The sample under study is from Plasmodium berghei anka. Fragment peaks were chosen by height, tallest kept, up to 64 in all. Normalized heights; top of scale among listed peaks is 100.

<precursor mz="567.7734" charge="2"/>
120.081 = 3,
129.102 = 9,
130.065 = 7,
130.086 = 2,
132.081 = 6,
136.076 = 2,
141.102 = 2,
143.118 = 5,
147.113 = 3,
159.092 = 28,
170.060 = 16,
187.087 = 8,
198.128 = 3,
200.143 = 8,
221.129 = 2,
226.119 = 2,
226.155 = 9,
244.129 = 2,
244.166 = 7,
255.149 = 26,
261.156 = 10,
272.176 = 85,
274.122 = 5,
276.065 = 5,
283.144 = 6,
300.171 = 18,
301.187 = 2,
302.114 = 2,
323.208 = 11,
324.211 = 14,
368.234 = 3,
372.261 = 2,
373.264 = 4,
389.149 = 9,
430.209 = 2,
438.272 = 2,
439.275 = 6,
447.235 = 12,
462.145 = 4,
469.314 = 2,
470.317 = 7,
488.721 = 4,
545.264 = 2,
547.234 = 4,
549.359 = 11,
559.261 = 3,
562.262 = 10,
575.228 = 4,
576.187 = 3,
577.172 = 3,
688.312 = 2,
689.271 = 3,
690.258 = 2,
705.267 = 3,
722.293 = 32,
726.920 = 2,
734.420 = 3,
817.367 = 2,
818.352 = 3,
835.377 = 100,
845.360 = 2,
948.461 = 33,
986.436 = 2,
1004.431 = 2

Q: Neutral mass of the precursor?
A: 1133.532 Da, from (m/z − 1.00728) × 2.

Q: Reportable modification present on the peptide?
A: Yes. What should be reported: carbamidomethylation on C4.

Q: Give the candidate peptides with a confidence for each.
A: WIIC[Carbamidomethyl]DWNK
Estimated probability: 99%

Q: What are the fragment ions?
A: 129.10 (y1-H2O), 130.09 (y1-NH3), 147.11 (y1), 159.09 (W immonium), 244.13 (y2-NH3), 261.16 (y2), 272.18 (a2), 274.12 (internal IC[Carbamidomethyl]), 276.07 (internal C[Carbamidomethyl]D), 300.17 (b2), 302.11 (internal DW), 389.15 (internal IC[Carbamidomethyl]D), 430.21 (y3-NH3), 447.24 (y3), 462.15 (internal C[Carbamidomethyl]DW), 559.26 (prec-NH3^2+), 562.26 (y4), 575.23 (internal IC[Carbamidomethyl]DW), 576.19 (internal C[Carbamidomethyl]DWN), 688.31 (b5), 705.27 (y5-NH3), 722.29 (y5), 817.37 (y6-H2O), 818.35 (y6-NH3), 835.38 (y6), 948.46 (y7)

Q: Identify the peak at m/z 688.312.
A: The peak at m/z 688.312 is the ion b5, which here means the first 5 residues (WIICD), charge 1+.

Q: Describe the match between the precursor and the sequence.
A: The computed m/z is 567.7737; the error is therefore -0.5 ppm.